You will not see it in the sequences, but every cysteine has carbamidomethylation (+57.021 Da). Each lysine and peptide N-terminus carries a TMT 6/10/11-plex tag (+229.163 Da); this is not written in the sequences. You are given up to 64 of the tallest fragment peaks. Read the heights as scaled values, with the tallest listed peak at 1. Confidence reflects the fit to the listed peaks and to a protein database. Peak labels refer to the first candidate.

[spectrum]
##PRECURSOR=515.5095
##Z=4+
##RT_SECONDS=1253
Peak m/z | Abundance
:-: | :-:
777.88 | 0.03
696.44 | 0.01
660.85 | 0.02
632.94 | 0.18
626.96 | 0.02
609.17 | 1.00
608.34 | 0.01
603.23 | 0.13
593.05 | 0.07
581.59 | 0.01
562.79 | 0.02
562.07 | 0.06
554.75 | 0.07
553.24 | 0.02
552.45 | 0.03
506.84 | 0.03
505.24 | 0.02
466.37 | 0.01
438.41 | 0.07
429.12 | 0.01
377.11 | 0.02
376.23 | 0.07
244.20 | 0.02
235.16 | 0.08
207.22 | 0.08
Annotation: 376.23 y1 | 377.11 y1 13C | 438.41 y6²⁺ | 506.84 y7²⁺ | 593.05 b8²⁺ | 609.17 b3-H2O | 777.88 b12²⁺
Match: YAYDSAFHPDTGEK
ID confidence: high
Mods: only the fixed ones; Formula: C88[13C]8H137N19[15N]2O29; Calculated mass: 2058.0100 Da; Precursor mass error: -0.5 ppm; Cleavages seen: 4 of 13; Stretches of unproven order: Y1-F7, P9-G12

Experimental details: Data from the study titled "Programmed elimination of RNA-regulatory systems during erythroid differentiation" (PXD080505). Species in the dataset: Homo sapiens and Mus musculus. The sample was digested using trypsin. Fragmentation mode: CID. MS2 resolution: low (0.5 m/z tolerance).